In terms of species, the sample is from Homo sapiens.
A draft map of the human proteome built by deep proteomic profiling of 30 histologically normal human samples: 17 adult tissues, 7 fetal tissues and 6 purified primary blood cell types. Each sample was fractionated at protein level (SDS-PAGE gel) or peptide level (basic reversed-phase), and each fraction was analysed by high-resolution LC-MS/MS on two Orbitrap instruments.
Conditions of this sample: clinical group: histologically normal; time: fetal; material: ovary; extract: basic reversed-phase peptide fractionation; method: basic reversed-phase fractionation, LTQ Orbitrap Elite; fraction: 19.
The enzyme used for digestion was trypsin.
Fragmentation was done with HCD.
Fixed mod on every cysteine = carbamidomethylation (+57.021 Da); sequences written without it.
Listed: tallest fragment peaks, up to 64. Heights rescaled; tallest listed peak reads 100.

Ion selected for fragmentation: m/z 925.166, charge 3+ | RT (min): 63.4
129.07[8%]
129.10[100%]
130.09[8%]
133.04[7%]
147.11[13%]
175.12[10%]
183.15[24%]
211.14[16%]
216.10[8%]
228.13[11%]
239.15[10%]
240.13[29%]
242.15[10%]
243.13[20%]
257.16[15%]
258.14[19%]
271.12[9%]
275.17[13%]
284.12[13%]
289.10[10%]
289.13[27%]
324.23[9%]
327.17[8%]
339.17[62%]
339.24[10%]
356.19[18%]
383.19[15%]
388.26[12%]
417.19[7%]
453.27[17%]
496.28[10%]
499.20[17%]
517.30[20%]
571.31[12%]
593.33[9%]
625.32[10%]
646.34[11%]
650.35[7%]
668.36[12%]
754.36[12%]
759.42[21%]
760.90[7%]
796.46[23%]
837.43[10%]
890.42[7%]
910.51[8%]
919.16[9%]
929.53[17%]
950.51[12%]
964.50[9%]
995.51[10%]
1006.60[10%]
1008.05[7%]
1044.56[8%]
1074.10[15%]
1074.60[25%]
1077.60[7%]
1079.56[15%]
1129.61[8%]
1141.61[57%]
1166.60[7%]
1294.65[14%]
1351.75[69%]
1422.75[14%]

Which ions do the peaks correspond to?
129.10 (y1-18), 130.09 (y1-17), 133.04 (imm(C(cam))), 147.11 (y1), 183.15 (PL-28 internal), 211.14 (PL internal), 216.10 (SQ internal), 228.13 (VQ internal), 242.15 (LQ internal), 243.13 (LE internal), 257.16 (y2-18), 258.14 (y2-17), 275.17 (y2), 284.12 (PDA internal), 289.10 (QC internal), 289.13 (CK internal), 324.23 (PLL internal), 339.17 (b3), 339.24 (KPL internal), 383.19 (PDAV internal), 388.26 (y3), 417.19 (QCK internal), 453.27 (PLLE internal), 496.28 (PDAVL internal), 499.20 (b4), 517.30 (y4), 571.31 (y10(2+)), 593.33 (PLPDAV internal), 625.32 (PDAVLE internal), 646.34 (y5), 668.36 (PLLESQ internal), 759.42 (y6), 837.43 (b7), 919.16 (p-18(3+)), 929.53 (y8), 950.51 (b8), 1008.05 (b18(2+)), 1044.56 (y9), 1074.10 (y19(2+)), 1074.60 (y19(2+) iso1), 1079.56 (b9), 1141.61 (y10), 1166.60 (b10), 1294.65 (b11), 1351.75 (y12), 1422.75 (b12)

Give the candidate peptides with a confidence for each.
(pyro)-QVQCKPLLESQKPLPDAVLEELQK - 0.99

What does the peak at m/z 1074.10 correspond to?
m/z 1074.10 is identified as y19(2+), representing the last 19 residues (PLLESQKPLPDAVLEELQK), charge 2+.

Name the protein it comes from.
Superkiller complex protein 3 (SKIC3, Q6PGP7), residues 1368 to 1391.

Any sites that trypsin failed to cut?
Missed sites: 0.